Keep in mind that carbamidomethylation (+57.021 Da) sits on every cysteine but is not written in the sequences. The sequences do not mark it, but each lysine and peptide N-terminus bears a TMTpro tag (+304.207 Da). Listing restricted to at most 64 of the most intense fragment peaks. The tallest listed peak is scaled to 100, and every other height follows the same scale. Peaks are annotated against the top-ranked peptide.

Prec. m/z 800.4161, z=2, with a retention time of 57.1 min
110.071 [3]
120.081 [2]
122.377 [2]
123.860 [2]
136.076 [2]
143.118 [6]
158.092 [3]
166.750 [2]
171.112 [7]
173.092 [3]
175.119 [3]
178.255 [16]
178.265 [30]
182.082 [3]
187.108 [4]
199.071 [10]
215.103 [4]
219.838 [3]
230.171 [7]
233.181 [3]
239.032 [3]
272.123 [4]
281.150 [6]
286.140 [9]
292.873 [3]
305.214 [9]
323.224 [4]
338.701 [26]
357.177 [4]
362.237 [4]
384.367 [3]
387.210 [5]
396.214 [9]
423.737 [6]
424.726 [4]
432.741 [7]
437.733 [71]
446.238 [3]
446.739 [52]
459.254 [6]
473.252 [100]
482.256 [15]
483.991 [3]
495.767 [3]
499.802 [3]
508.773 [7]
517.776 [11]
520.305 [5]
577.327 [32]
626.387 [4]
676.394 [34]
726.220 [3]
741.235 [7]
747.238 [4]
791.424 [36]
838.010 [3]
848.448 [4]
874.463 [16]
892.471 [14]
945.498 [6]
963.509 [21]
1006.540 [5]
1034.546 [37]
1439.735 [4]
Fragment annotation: 182.08: y1 | 281.15: y2 | 362.24: b1 | 520.31: b3 | 577.33: b4 | 676.39: b5 | 791.42: b6 | 892.47: b7 | 963.51: b8 | 1034.55: b9 | 874.46: b7-H2O | 945.50: b8-H2O | 272.12: internal-GVD | 286.14: internal-VAD | 357.18: internal-AVAD | 136.08: imm. Y | 305.21: cleaved tag
Top candidate: GTGGVDTAAVADVY 99%
Precursor mass error: +4.0 ppm
Intensity explained: 33%
Bonds covered: 10 of 13
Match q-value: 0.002
Precursor neutral mass: 1598.818 Da
Termini: one end was not made by the enzyme

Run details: The sample under study is from Mus musculus. Protein cleavage by trypsin. How were the spectra acquired? On Orbitrap Fusion Lumos, using HCD.